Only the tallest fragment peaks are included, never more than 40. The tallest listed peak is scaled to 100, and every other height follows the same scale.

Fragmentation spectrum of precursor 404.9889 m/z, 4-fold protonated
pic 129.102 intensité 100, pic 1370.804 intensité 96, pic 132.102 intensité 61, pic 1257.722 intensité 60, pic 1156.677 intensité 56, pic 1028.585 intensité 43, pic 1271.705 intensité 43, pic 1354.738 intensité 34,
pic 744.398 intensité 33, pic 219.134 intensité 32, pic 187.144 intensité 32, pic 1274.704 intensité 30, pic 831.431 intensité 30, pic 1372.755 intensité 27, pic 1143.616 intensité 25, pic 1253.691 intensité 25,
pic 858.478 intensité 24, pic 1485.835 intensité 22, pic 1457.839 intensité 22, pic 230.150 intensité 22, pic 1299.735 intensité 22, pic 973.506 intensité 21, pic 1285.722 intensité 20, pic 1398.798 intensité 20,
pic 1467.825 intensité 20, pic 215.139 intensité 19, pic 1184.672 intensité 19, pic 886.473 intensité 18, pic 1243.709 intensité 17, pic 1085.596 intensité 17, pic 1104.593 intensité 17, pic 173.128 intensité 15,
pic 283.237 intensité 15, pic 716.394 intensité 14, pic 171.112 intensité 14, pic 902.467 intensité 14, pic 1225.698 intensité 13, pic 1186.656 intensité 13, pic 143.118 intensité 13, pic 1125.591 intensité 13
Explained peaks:
132.102 y1
219.134 y2
1104.593 y11
1274.704 y13
215.139 b2
1299.735 b13
1398.798 b14
1485.835 b15
1225.698 b12-NH3
1467.825 b15-H2O
187.144 a2
1370.804 a14
1457.839 a15
Candidate sequences:
1. ITKAVAASKERSGVSL (confidence 0.90)
Mods: none
Formula: C69H125N21O23
Precursor error: +0.5 ppm
Share of listed intensity explained: 35%
Bond coverage: 6 of 15
Order not shown by the fragments: I1-T2, A4-V5, A6-G13

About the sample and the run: Species sampled: Mus musculus. No protease was added before measurement. The data come from Q Exactive.